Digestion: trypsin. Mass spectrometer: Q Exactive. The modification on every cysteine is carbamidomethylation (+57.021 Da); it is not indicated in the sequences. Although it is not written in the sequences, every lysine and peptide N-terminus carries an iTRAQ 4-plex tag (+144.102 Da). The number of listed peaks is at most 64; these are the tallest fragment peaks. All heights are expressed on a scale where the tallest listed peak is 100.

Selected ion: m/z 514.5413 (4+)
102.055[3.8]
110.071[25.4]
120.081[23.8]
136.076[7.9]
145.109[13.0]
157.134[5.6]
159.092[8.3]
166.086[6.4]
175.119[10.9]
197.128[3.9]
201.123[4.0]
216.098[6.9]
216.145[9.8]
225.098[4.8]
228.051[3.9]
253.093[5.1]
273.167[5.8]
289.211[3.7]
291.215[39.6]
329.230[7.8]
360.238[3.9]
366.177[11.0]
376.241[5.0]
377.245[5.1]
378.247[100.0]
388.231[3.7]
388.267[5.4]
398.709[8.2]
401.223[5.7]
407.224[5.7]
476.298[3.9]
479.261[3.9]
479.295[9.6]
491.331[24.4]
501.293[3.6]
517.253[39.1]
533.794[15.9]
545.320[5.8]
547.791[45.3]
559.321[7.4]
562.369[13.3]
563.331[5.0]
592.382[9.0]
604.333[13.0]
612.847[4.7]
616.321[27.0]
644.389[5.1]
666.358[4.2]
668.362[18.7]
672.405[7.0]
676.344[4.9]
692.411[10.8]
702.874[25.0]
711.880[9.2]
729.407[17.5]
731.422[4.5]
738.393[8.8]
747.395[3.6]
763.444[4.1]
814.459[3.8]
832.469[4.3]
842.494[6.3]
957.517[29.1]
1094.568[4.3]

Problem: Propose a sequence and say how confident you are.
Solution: AWDVLLDHIQSAALSK
Estimated probability: 99%
Other candidates: n/a

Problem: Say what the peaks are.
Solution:
Imm-H: 110.071
tag ion: 145.109
Imm-W: 159.092
internal-LS: 201.123
internal-QS: 216.098
b1: 216.145
internal-DH-CO: 225.098
internal-DH: 253.093
y1: 291.215
y2-H2O: 360.238
internal-LDH: 366.177
y2: 378.247
internal-LLDH: 479.261
y3: 491.331
b3: 517.253
b8++: 547.791
y4: 562.369
b9++: 604.333
b4: 616.321
b10++: 668.362
b11-H2O++: 702.874
b11++: 711.880
b5: 729.407
b12-H2O++: 738.393
b12++: 747.395
b6: 842.494
b7: 957.517
b8: 1094.568

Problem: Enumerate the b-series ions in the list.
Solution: b1, b3, b4, b5, b6, b7, b8, b9, b10, b11 and b12.

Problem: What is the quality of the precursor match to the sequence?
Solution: Computed m/z 514.5424, giving -2.1 ppm error.

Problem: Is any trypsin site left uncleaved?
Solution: None were missed.